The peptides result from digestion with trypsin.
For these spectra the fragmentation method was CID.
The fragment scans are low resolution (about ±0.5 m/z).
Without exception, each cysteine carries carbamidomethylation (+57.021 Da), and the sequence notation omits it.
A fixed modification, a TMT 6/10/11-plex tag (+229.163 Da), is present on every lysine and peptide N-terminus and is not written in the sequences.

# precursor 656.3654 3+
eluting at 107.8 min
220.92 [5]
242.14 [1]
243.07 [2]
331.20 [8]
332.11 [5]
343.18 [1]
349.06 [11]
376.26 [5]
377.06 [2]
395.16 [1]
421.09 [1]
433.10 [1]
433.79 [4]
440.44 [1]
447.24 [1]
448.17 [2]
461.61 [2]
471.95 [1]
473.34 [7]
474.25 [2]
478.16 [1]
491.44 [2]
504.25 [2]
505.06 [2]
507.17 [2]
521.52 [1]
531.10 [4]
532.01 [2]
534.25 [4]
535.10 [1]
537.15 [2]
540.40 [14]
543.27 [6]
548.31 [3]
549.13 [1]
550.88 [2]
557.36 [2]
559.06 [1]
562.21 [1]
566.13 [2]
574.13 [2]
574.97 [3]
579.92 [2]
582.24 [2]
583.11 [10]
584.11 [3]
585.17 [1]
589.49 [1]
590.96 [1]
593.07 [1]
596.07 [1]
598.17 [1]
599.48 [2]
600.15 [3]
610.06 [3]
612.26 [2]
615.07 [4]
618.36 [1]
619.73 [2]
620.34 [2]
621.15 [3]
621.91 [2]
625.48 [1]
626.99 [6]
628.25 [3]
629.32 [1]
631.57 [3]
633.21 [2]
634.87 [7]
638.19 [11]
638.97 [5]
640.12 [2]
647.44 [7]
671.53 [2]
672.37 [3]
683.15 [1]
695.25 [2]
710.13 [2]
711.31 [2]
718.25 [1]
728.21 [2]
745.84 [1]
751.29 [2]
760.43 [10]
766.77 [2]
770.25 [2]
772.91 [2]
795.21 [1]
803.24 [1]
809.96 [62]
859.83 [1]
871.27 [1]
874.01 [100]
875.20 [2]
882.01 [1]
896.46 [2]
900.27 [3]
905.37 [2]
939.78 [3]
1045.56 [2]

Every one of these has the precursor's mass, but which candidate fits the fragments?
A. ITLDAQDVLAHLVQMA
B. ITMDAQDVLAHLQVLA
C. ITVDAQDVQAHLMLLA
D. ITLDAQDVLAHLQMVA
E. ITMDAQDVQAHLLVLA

(A)
Number of matched b and y ions: 14 for A, 8 for B, 8 for C, 10 for D and 5 for E.

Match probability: 0.99
Marked peaks:
| m/z | ion |
|---|---|
| 220.92 | y2 |
| 331.20 | y3-H2O |
| 349.06 | y3 |
| 557.36 | b3 |
| 672.37 | b4 |
| 760.43 | b12++ |
| 809.96 | b13++ |
| 874.01 | b14++ |